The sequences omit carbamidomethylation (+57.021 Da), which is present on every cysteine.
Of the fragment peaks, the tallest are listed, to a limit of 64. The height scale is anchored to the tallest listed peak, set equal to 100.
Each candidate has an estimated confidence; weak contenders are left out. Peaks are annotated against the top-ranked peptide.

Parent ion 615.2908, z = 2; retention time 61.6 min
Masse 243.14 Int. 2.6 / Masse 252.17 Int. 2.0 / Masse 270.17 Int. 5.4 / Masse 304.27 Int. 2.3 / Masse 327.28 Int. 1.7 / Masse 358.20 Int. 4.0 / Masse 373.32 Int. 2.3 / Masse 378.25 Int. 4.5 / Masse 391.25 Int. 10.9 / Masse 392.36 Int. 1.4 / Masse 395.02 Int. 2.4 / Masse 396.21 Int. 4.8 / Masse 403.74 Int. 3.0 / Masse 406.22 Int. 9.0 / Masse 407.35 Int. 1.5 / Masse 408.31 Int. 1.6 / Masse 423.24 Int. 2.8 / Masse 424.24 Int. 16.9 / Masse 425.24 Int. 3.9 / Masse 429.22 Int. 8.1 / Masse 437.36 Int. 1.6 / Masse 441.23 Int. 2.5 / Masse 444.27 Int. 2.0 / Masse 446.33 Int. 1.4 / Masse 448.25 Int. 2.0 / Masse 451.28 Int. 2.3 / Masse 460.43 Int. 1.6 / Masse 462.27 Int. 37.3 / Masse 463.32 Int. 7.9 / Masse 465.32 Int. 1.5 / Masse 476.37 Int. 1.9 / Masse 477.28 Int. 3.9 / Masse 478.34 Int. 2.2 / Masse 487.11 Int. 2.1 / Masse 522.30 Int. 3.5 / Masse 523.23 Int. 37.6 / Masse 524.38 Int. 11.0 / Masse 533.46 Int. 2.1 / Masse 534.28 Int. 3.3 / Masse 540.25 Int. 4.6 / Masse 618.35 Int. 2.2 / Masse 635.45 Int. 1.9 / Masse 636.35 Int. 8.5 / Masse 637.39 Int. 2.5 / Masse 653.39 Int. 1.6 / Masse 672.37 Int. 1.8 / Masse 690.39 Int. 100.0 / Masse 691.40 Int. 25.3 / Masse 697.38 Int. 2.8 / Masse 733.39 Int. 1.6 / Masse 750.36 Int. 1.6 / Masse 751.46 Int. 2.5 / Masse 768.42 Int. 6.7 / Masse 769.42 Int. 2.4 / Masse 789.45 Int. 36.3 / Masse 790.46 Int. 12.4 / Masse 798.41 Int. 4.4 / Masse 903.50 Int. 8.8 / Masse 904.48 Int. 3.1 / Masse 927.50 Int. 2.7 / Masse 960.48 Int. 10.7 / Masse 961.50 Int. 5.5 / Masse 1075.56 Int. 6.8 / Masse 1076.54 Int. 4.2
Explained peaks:
ion	m/z
y2	304.27
y3	391.25
y4	462.27
y6	690.39
y7	789.45
y8	903.50
y9	960.48
y10	1075.56
b3	270.17
b5	441.23
b6	540.25
b7	653.39
b8	768.42
y3-H2O	373.32
y4-H2O	444.27
y6-H2O	672.37
b3-H2O	252.17
b5-H2O	423.24
b5-NH3	424.24
b6-H2O	522.30
b6-NH3	523.23
b7-NH3	636.35
b8-H2O	750.36
b8-NH3	751.46
y3 M+1	392.36
b5-NH3 M+1	425.24
y4 M+1	463.32
b6-NH3 M+1	524.38
b7-NH3 M+1	637.39
y6 M+1	691.40
b8 M+1	769.42
y7 M+1	790.46
y8 M+1	904.48
y9 M+1	961.50
y10 M+1	1076.54
First choice: GPDGNVLDASER [confident, 99%]
Modifications: none
Molecular formula: C49H80N16O21
Calculated mass: 1228.5684 Da
Intensity explained: 82%
From protein: Peptidyl-prolyl cis-trans isomerase (slyD, Q6MQW6)

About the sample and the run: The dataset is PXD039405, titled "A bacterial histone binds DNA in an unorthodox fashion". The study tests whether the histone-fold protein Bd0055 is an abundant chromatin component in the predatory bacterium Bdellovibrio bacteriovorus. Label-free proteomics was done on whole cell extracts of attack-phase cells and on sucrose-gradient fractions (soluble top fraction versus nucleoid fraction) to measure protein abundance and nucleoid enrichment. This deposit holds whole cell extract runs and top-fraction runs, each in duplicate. Conditions of this sample: organism: Bdellovibrio bacteriovorus; material: cells; extract: sucrose gradient top fraction (soluble cytosolic proteins); method: LTQ Orbitrap Velos, CID, 120 min stepped gradient. The enzyme used for digestion was trypsin. Ions fragmented via CID. Fragments were measured at unit resolution, so match them within 0.5 m/z.